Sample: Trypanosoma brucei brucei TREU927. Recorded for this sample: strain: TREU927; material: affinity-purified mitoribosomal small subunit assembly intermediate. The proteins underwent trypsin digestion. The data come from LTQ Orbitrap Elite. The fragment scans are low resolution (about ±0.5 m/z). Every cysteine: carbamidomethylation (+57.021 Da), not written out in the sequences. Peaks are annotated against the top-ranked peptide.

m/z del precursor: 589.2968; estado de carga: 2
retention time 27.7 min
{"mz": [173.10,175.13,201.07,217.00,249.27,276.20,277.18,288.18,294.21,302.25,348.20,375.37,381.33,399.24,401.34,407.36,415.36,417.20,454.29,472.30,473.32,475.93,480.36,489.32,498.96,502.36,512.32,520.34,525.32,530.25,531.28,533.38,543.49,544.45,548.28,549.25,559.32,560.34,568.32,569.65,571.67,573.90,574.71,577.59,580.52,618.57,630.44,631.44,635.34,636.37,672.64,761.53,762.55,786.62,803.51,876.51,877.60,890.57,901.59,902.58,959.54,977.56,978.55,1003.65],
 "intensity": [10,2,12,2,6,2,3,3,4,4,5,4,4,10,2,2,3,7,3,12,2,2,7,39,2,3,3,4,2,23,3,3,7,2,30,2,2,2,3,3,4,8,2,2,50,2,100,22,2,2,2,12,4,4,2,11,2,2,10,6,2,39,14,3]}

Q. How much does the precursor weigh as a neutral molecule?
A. Computed: 1176.579 Da. Method: (m/z − 1.00728) × 2.

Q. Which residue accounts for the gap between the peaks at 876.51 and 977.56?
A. They sit 101.05 apart, and that matches threonine (T) (residue mass 101.05).

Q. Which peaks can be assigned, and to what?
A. y1 = 175.13, y2 = 288.18, y3 = 375.37, y5 = 533.38, y6 = 630.44, y7 = 761.53, y7++ = 381.33, y8 = 876.51, y9 = 977.56, y9++ = 489.32, b2 = 201.07, b3 = 302.25, b4 = 417.20, b5 = 548.28, b8 = 803.51, b9 = 890.57, b10 = 1003.65, y9-H2O = 959.54, b4-H2O = 399.24, b5-H2O = 530.25, a2 = 173.10, a5 = 520.34, precursor-H2O++ = 580.52, b5-H2O isotope = 531.28, b5 isotope = 549.25, y6 isotope = 631.44, y7 isotope = 762.55, y8 isotope = 877.60, y9 isotope = 978.55

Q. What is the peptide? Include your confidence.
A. SITDMPSASLR
Confidence: confident

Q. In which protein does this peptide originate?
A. SAM-dependent MTase RsmB/NOP-type domain-containing protein (Tb11.01.8230, Q381D3), residues 21 to 31.

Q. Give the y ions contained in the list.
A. y1, y2, y3, y5, y6, y7, y8 and y9.